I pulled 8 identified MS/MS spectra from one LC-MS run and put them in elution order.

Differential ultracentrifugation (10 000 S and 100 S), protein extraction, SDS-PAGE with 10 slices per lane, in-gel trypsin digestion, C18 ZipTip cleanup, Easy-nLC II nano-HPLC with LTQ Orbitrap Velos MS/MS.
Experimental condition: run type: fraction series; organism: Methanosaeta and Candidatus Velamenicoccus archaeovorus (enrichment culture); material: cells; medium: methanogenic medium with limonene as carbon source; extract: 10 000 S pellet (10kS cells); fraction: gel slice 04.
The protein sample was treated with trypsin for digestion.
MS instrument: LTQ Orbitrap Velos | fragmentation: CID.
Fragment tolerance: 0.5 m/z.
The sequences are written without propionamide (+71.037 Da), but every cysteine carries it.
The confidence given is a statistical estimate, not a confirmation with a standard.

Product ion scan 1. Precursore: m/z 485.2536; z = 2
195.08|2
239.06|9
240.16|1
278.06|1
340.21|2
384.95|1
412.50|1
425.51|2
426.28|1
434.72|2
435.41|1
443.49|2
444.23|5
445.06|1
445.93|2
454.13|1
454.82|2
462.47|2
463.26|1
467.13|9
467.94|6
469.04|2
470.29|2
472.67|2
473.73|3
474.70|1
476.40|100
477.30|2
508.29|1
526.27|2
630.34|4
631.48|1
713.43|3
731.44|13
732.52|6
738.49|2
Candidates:
1) THTGEPTVK: highly likely
Modified residues: none | Molecular formula: C41H68N12O15 | Precursor mass error: -0.1 ppm | Bond coverage: 3 of 8 | Observed mass: 968.493 Da
What each peak is: 239.06 b2 | 444.23 y4 | 445.06 y4 isotope | 476.40 precursor-H2O^2+ | 526.27 b5 | 630.34 y6 | 631.48 y6 isotope | 713.43 y7-H2O | 731.44 y7 | 732.52 y7 isotope

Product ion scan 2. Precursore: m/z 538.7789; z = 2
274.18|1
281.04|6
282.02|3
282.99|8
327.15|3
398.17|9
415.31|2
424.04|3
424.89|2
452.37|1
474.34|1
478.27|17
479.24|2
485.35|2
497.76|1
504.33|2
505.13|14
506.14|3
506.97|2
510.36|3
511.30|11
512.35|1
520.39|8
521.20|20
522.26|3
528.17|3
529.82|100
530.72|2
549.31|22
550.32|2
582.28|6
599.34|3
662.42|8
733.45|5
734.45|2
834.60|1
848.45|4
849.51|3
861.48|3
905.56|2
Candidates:
1) QSQALAGM(ox)VR: almost certain
Modified residues: oxidation on M8 | Molecular formula: C43H77N15O15S | Precursor mass error: -1.1 ppm | Bond coverage: 6 of 9 | Observed mass: 1075.543 Da
What each peak is: 274.18 y2 | 327.15 b3-NH3 | 398.17 b4-NH3 | 478.27 y4 | 479.24 y4 isotope | 510.36 b5-H2O | 511.30 b5-NH3 | 512.35 b5-NH3 isotope | 528.17 b5 | 529.82 precursor-H2O^2+ | 549.31 y5 | 550.32 y5 isotope | 582.28 b6-NH3 | 599.34 b6 | 662.42 y6 | 733.45 y7 | 734.45 y7 isotope | 861.48 y8

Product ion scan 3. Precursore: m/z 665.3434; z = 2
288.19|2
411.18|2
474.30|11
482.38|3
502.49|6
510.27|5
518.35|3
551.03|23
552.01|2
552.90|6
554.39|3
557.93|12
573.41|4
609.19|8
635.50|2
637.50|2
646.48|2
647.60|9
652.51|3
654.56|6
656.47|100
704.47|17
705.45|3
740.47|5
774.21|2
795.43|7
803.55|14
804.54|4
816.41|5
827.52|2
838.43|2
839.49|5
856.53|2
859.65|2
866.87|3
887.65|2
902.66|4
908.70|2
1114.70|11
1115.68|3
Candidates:
1) QSPDVVMVGEIR: almost certain
Modified residues: none | Molecular formula: C56H96N16O19S | Precursor mass error: -2.7 ppm | Bond coverage: 7 of 11 | Observed mass: 1328.672 Da
What each peak is: 288.19 y2 | 411.18 b4-NH3 | 474.30 y4 | 510.27 b5-NH3 | 557.93 y10^2+ | 573.41 y5 | 656.47 precursor-H2O^2+ | 704.47 y6 | 705.45 y6 isotope | 740.47 b7-NH3 | 803.55 y7 | 804.54 y7 isotope | 838.43 b8-H2O | 839.49 b8-NH3 | 856.53 b8 | 902.66 y8 | 1114.70 y10 | 1115.68 y10 isotope

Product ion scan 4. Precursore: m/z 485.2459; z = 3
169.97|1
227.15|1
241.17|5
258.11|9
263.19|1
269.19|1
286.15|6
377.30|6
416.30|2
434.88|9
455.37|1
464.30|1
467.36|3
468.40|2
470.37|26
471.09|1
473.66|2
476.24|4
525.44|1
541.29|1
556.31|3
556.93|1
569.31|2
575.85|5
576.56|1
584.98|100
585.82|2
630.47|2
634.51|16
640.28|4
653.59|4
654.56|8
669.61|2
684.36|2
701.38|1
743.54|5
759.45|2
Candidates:
1) WVGGWDIDLQHK: almost certain
Modified residues: none | Molecular formula: C68H96N18O18 | Precursor mass error: +0.6 ppm | Bond coverage: 7 of 11 | Observed mass: 1452.716 Da
What each peak is: 258.11 a2 | 286.15 b2 | 377.30 y6^2+ | 434.88 y7^2+ | 556.31 y9^2+ | 575.85 y10-H2O^2+ | 584.98 y10^2+ | 634.51 y11^2+ | 640.28 y5 | 654.56 b11^2+

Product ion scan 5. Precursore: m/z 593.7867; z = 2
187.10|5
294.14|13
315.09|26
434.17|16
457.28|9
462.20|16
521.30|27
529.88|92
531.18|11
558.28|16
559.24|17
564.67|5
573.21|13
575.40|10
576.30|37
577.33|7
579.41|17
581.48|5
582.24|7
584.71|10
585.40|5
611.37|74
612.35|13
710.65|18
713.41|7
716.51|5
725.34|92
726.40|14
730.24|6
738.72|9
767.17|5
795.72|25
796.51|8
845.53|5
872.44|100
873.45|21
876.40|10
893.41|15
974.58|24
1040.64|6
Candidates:
1) AGWFNPGYFK: almost certain
Modified residues: none | Molecular formula: C60H75N13O13 | Precursor mass error: -1.6 ppm | Bond coverage: 6 of 9 | Observed mass: 1185.559 Da
What each peak is: 294.14 y2 | 315.09 b3 | 434.17 a4 | 457.28 y3 | 462.20 b4 | 529.88 y8^2+ | 558.28 b5-H2O or y9^2+ | 559.24 b5-NH3 | 576.30 b5 | 577.33 b5 isotope | 584.71 precursor-H2O^2+ | 611.37 y5 | 612.35 y5 isotope | 713.41 b7-NH3 | 725.34 y6 | 726.40 y6 isotope | 730.24 b7 | 872.44 y7 | 873.45 y7 isotope | 876.40 b8-NH3 | 893.41 b8

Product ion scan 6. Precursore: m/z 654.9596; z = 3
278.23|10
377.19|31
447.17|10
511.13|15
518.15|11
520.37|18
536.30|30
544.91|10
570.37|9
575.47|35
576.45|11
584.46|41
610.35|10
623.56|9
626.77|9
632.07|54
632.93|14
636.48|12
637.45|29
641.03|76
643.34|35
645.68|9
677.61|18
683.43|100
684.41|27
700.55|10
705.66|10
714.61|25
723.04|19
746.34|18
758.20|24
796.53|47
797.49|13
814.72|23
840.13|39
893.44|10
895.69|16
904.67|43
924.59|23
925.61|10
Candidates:
1) ESDRM(ox)EFQQLFETMR: highly likely
Modified residues: oxidation on M5 | Molecular formula: C82H127N23O29S2 | Precursor mass error: -2.1 ppm | Bond coverage: 5 of 14 | Observed mass: 1961.857 Da
What each peak is: 520.37 b8^2+ | 536.30 y4 | 544.91 y12^3+ | 575.47 b9-H2O^2+ | 584.46 b9^2+ | 632.07 b10-H2O^2+ | 641.03 b10^2+ | 683.43 y5 | 684.41 y5 isotope | 714.61 b11^2+ | 746.34 b6-H2O | 796.53 y6 | 797.49 y6 isotope | 893.44 b7-H2O | 924.59 y7 | 925.61 y7 isotope

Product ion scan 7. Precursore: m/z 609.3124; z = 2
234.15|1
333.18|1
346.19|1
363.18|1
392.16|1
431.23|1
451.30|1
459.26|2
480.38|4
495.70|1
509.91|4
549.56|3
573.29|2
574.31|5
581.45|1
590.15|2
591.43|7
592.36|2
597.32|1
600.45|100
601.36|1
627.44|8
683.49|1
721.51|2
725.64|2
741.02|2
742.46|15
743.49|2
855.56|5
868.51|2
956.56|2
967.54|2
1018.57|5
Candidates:
1) QAYLDFFVSK: almost certain
Modified residues: none | Molecular formula: C59H84N12O16 | Precursor mass error: -2.1 ppm | Bond coverage: 5 of 9 | Observed mass: 1216.610 Da
What each peak is: 346.19 b3-NH3 | 459.26 b4-NH3 | 480.38 y4 | 509.91 y8^2+ | 573.29 b5-H2O | 574.31 b5-NH3 | 591.43 b5 | 592.36 b5 isotope | 600.45 precursor-H2O^2+ | 627.44 y5 | 721.51 b6-NH3 | 742.46 y6 | 743.49 y6 isotope | 855.56 y7 | 868.51 b7-NH3 | 967.54 b8-NH3 | 1018.57 y8

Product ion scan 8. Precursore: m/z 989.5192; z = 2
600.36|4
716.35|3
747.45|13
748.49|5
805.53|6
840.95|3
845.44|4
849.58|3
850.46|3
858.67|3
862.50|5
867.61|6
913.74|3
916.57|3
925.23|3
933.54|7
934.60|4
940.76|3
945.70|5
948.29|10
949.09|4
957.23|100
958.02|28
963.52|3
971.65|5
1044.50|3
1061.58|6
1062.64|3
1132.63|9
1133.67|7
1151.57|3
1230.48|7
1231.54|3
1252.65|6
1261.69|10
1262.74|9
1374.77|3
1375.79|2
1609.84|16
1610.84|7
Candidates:
1) SPLAPFITSTLQQDAFNK: highly likely
Modified residues: none | Molecular formula: C90H140N22O28 | Precursor mass error: +1.6 ppm | Bond coverage: 5 of 17 | Observed mass: 1977.024 Da
What each peak is: 805.53 y14^2+ | 840.95 y15^2+ | 963.52 y8 | 1151.57 y10 | 1252.65 y11 | 1609.84 y14 | 1610.84 y14 isotope